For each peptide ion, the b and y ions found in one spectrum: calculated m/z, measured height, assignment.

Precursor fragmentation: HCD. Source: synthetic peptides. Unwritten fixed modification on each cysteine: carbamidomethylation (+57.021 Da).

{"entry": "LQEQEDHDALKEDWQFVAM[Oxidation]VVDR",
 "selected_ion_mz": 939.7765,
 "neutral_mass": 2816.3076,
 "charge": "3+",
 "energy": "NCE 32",
 "ions": [[175.1190, 780, "y1"], [242.1499, 999, "b2"], [290.1459, 165, "y2"], [371.1925, 238, "b3"], [389.2143, 186, "y3"], [488.2827, 162, "y4"], [628.2937, 87, "b5"], [635.3181, 230, "y5"], [691.3321, 97, "y11^2"], [706.3552, 639, "y6"], [718.8362, 133, "b12^2"], [776.3497, 230, "b13^2"], [805.4236, 490, "y7"], [933.4186, 207, "b15^2"], [952.4921, 677, "y8"], [995.4065, 232, "b8"], [1066.4436, 320, "b9"], [1080.5507, 447, "y9"], [1179.5277, 320, "b10"], [1266.6300, 169, "y10"]]}

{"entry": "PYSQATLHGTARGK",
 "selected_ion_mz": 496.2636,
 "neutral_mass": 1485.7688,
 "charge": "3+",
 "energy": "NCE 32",
 "ions": [[147.1128, 84, "y1"], [204.1343, 37, "y2"], [261.1234, 174, "b2"], [348.1554, 39, "b3"], [363.7039, 319, "y7^2"], [420.2459, 51, "y8^2"], [470.7698, 38, "y9^2"], [506.2883, 109, "y10^2"], [532.3202, 66, "y5"], [570.3176, 83, "y11^2"], [589.3416, 480, "y6"], [613.8336, 999, "y12^2"], [695.3653, 714, "y13^2"], [726.4006, 281, "y7"], [839.4846, 108, "y8"], [940.5323, 77, "y9"], [1011.5694, 86, "y10"]]}

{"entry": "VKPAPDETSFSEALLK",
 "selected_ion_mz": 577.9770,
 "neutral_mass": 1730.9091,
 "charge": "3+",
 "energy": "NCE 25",
 "ions": [[147.1128, 212, "y1"], [187.1441, 38, "y3^2"], [228.1707, 388, "b2"], [260.1969, 148, "y2"], [330.7000, 42, "y6^2"], [369.1951, 51, "b7^2"], [373.2809, 42, "y3"], [404.2342, 216, "y7^2"], [419.7189, 163, "b8^2"], [444.3181, 90, "y4"], [447.7502, 68, "y8^2"], [498.2740, 93, "y9^2"], [536.7691, 62, "b10^2"], [573.3607, 200, "y5"], [580.2852, 44, "b11^2"], [608.3402, 47, "b6"], [644.8064, 49, "b12^2"], [660.3926, 999, "y6"], [668.8352, 355, "y12^2"], [704.3538, 50, "y13^2"], [737.3828, 284, "b7"], [752.8801, 417, "y14^2"], [807.4611, 669, "y7"], [816.9276, 113, "y15^2"], [838.4305, 190, "b8"], [894.4931, 693, "y8"], [925.4625, 188, "b9"], [995.5408, 184, "y9"]]}

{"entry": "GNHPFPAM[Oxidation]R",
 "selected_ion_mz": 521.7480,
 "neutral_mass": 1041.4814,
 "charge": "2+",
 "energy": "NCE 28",
 "ions": [[175.1190, 39, "y1"], [309.1306, 728, "b3"], [367.6863, 109, "y6^2"], [406.1833, 24, "b4"], [436.2158, 428, "y7^2"], [490.2442, 456, "y4"], [493.2373, 22, "y8^2"], [553.2518, 52, "b5"], [637.3126, 86, "y5"], [734.3654, 999, "y6"]]}

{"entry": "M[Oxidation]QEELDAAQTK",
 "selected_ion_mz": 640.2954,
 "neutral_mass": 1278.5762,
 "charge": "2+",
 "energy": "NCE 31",
 "ions": [[147.1128, 300, "y1"], [248.1605, 215, "y2"], [276.1013, 484, "b2"], [376.2191, 158, "y3"], [405.1439, 345, "b3"], [447.2562, 245, "y4"], [518.2933, 382, "y5"], [633.3203, 528, "y6"], [746.4043, 304, "y7"], [875.4469, 606, "y8"], [1004.4895, 999, "y9"]]}

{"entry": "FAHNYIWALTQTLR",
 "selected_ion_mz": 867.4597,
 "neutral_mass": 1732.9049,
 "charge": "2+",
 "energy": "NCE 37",
 "ions": [[175.1190, 334, "y1"], [288.2030, 40, "y2"], [356.1717, 564, "b3"], [389.2507, 54, "y3"], [470.2146, 237, "b4"], [517.3093, 73, "y4"], [618.3569, 140, "y5"], [633.2780, 204, "b5"], [731.4410, 154, "y6"], [746.3621, 74, "b6"], [802.4781, 397, "y7"], [988.5574, 999, "y8"], [1101.6415, 484, "y9"], [1264.7048, 426, "y10"], [1378.7478, 582, "y11"]]}

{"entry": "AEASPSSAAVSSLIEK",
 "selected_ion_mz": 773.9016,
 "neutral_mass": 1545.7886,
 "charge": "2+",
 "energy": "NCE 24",
 "ions": [[147.1128, 28, "y1"], [201.0870, 328, "b2"], [272.1241, 249, "b3"], [276.1554, 61, "y2"], [359.1561, 447, "b4"], [389.2395, 49, "y3"], [456.2089, 23, "b5"], [502.3235, 22, "y4"], [543.2409, 27, "b6"], [546.3008, 3, "y11^2"], [589.3555, 46, "y5"], [594.8271, 999, "y12^2"], [630.2729, 33, "b7"], [638.3432, 289, "y13^2"], [673.8618, 86, "y14^2"], [676.3876, 160, "y6"], [701.3101, 43, "b8"], [738.3831, 11, "y15^2"], [772.3472, 31, "b9"], [775.4560, 98, "y7"], [846.4931, 149, "y8"], [871.4156, 34, "b10"], [917.5302, 87, "y9"], [958.4476, 8, "b11"], [1004.5623, 69, "y10"], [1045.4796, 2, "b12"], [1091.5942, 73, "y11"], [1158.5637, 6, "b13"], [1188.6471, 689, "y12"], [1271.6478, 10, "b14"], [1275.6791, 95, "y13"], [1346.7162, 75, "y14"], [1400.6903, 5, "b15"]]}

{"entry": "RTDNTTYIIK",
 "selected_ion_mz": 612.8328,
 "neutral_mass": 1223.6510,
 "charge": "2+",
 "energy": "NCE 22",
 "ions": [[147.1128, 607, "y1"], [260.1969, 580, "y2"], [373.1830, 247, "b3"], [373.2809, 149, "y3"], [426.6960, 165, "b7^2"], [483.2380, 537, "b8^2"], [539.7800, 164, "b9^2"], [689.3213, 133, "b6"], [965.4687, 999, "b8"], [1068.5571, 66, "y9"], [1078.5527, 663, "b9"]]}

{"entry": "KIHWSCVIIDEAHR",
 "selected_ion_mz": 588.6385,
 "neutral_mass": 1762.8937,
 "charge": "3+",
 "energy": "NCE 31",
 "ions": [[175.1190, 179, "y1"], [312.1779, 54, "y2"], [314.1459, 25, "y5^2"], [370.6879, 108, "y6^2"], [379.2452, 74, "b3"], [383.2150, 144, "y3"], [406.6972, 222, "b6^2"], [427.2299, 86, "y7^2"], [456.2314, 460, "b7^2"], [512.2576, 352, "y4"], [512.7735, 208, "b8^2"], [565.3245, 23, "b4"], [600.2955, 23, "y10^2"], [627.2845, 859, "y5"], [652.3566, 16, "b5"], [691.3503, 17, "b11^2"], [693.3351, 16, "y11^2"], [740.3686, 999, "y6"], [761.8646, 121, "y12^2"], [812.3872, 133, "b6"], [853.4526, 393, "y7"], [911.4556, 402, "b7"], [952.5211, 49, "y8"], [1024.5397, 183, "b8"]]}

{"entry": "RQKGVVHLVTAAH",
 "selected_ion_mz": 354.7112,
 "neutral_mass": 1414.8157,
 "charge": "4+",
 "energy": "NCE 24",
 "ions": [[156.0768, 329, "y1"], [227.1139, 150, "y2"], [249.6372, 38, "y5^2"], [269.1646, 74, "b7^3"], [285.1670, 75, "b2"], [298.1510, 76, "y3"], [306.8593, 64, "b8^3"], [339.8820, 39, "b9^3"], [399.1987, 439, "y4"], [403.2432, 999, "b7^2"], [413.2619, 81, "b3"], [424.2429, 82, "y8^2"], [459.7852, 387, "b8^2"], [498.2671, 151, "y5"], [502.2878, 74, "y10^2"], [509.3195, 84, "b9^2"], [559.8433, 51, "b10^2"], [595.3618, 51, "b11^2"], [611.3511, 59, "y6"]]}